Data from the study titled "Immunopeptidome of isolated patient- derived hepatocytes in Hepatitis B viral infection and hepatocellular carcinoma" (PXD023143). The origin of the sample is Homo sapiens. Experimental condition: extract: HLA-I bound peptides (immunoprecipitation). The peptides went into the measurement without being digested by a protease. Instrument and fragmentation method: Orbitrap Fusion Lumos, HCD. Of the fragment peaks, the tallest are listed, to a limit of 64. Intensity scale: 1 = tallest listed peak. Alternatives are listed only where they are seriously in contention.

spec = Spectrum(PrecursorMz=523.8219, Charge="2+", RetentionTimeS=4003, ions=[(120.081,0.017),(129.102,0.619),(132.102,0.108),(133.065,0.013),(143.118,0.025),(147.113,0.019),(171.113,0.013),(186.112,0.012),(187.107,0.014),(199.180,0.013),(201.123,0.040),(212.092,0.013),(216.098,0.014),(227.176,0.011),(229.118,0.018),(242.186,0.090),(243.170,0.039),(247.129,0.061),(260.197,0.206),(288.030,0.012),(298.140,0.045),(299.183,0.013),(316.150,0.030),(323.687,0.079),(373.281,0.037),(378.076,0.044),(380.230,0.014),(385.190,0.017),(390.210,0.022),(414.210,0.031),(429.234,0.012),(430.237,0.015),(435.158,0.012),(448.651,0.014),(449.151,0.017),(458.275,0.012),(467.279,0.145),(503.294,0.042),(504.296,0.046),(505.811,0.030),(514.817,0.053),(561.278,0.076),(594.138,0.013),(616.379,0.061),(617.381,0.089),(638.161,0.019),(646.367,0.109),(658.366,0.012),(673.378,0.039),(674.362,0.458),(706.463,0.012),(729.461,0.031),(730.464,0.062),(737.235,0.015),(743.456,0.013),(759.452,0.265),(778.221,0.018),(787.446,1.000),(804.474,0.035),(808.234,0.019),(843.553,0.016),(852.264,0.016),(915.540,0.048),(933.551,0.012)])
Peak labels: b7 at 787.45 | b6 at 674.36 | a7 at 759.45 | y2 at 260.20 | a6 at 646.37 | y1 at 132.10 | y2-H2O at 242.19 | b5 at 561.28 | precursor-H2O++ at 514.82 | b8 at 915.54 | y2-NH3 at 243.17 | y3 at 373.28 | b4 at 414.21 | immonium F at 120.08 | IL-CO internal at 199.18 | b3 at 299.18 | b8++ at 458.28 | IL internal at 227.18
Best match: AARDFILKL
Assignment confidence: fairly high, 95%
PTMs: none
Formula: C49H83N13O12
Monoisotopic mass: 1045.6284 Da
Cleavages seen: 6 of 8
Neutral mass: 1045.629 Da
Order taken from the database: A1-R3